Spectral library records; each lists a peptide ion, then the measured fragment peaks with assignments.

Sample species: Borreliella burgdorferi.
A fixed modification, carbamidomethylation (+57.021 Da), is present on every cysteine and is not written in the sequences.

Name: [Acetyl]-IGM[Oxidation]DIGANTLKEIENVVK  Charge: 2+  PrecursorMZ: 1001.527
```
[120.081, 14]
[129.102, 55] (y1-H2O)
[130.086, 14] (y1-NH3)
[136.076, 16]
[143.118, 9]
[147.113, 33] (y1)
[157.097, 9]
[171.113, 13]
[175.119, 8]
[185.165, 21]
[199.181, 14]
[201.124, 8]
[205.064, 15]
[213.160, 21]
[214.119, 27]
[226.083, 8]
[227.176, 15]
[244.093, 45]
[246.182, 39] (y2)
[297.157, 8]
[315.166, 8]
[318.149, 9]
[320.092, 62] (int GM[Oxidation]D)
[343.162, 28] (int ENV)
[344.128, 11]
[345.250, 11] (y3)
[357.178, 16] (int IEN)
[369.178, 9]
[373.188, 9]
[405.181, 15]
[433.176, 49] (int GM[Oxidation]DI)
[456.247, 15] (int IENV)
[457.244, 9] (int IENV iso1)
[459.155, 15]
[459.293, 19] (y4)
[470.262, 30]
[476.182, 20]
[497.236, 8]
[518.266, 13]
[541.336, 9]
[565.310, 50]
[585.286, 9]
[588.337, 19] (y5)
[646.286, 9]
[701.420, 14] (y6)
[707.900, 18] (y13^2)
[714.381, 12]
[749.330, 9]
[764.442, 23] (y14^2)
[812.444, 13]
[821.957, 10] (y15^2)
[827.463, 12]
[828.449, 9]
[830.464, 30] (y7)
[890.475, 16]
[892.485, 28]
[923.985, 16] (y17^2)
[924.486, 27] (y17^2 iso1)
[942.492, 11]
[947.496, 62]
[949.028, 42]
[949.502, 17]
[956.505, 10]
[958.558, 39] (y8)
[961.519, 16]
[970.031, 20]
[970.532, 28]
[980.526, 36]
[993.518, 18]
[1024.510, 8]
[1058.525, 9]
[1070.554, 13]
[1071.645, 14] (y9)
[1076.539, 55]
[1141.610, 8]
[1155.584, 34] (b11-NH3)
[1169.619, 23]
[1172.692, 23] (y10)
[1189.618, 15]
[1190.623, 25]
[1246.643, 59]
[1247.647, 88]
[1259.629, 9]
[1268.694, 10]
[1269.704, 12] (y11-NH3)
[1286.731, 32] (y11)
[1302.634, 13]
[1318.645, 8]
[1357.768, 30] (y12)
[1388.672, 8]
[1397.761, 25] (y13-NH3)
[1414.791, 100] (y13)
[1432.719, 35]
[1433.725, 90]
[1527.871, 13] (y14)
[1532.795, 11]
[1533.795, 12]
[1642.900, 15] (y15)
[1647.816, 10]
[1648.817, 11]
```
Match probability: 0.99